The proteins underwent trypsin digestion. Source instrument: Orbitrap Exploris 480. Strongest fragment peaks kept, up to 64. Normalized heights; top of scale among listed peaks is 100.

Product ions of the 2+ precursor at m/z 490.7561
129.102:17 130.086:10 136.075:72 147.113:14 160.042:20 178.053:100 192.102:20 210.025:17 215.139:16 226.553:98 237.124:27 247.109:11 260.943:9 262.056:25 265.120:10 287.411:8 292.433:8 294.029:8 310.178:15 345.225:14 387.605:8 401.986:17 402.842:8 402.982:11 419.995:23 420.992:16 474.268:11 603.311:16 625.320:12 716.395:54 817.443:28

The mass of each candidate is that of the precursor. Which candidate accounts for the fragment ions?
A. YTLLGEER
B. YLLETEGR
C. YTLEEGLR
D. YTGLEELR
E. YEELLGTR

Choose C, YTLEEGLR.

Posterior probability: 99%
Peak annotations: y3 (345.225), y4 (474.268), y5 (603.311), y6 (716.395), y7 (817.443), b2 (265.120), b2-H2O (247.109), a2 (237.124), immonium Y (136.075)